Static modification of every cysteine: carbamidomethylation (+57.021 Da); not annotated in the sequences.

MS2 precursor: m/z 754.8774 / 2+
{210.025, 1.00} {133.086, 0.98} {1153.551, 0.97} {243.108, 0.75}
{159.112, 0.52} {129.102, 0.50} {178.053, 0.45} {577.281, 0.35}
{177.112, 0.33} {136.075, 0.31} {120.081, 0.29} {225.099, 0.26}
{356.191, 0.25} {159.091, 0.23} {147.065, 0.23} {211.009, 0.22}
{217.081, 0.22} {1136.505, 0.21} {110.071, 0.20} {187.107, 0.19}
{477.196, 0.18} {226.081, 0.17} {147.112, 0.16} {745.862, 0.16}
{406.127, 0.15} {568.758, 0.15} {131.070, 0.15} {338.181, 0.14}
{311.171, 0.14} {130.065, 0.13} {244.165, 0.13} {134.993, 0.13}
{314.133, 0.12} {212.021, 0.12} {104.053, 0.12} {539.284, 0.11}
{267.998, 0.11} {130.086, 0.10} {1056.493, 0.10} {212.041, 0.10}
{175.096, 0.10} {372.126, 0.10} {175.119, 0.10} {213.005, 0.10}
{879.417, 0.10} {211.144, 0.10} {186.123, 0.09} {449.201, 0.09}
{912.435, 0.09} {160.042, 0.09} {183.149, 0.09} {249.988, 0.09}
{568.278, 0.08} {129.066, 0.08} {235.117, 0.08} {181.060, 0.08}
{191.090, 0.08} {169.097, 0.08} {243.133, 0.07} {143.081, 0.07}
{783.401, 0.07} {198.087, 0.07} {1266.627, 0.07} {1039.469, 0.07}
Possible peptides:
1. QNIPGSELMSSFAK [confident, 99%]
PTMs: none; Molecular formula: C65H105N17O22S; Error: +4.1 ppm; Explained intensity: 39%; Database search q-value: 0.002; Protein match: Lamina-associated polypeptide 2, isoform alpha (TMPO, P42166); Location: 449-462; Observed mass: 1507.740 Da; Specificity: one end was not made by the enzyme; Stretches of unproven order: Q1-N2, G5-S6, L8-M9, S10-A13
Annotated peaks: M immonium = 104.053, F immonium = 120.081, y1-18 = 129.102, y1-17 = 130.086, y1 = 147.112, b2-18 = 225.099, b2-17 = 226.081, b2 = 243.108, b3-18 = 338.181, b3 = 356.191, y5 = 539.284, y11-18^2 = 568.278, y11-17^2 = 568.758, y11^2 = 577.281, precursor-18^2 = 745.862, y7 = 783.401, y8 = 912.435, b10-18 = 1039.469, y10 = 1056.493, y11-17 = 1136.505, y11 = 1153.551, y12 = 1266.627

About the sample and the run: Species listed for the study: Homo sapiens and Mus musculus. Proteolysis: trypsin. Source instrument: Q Exactive.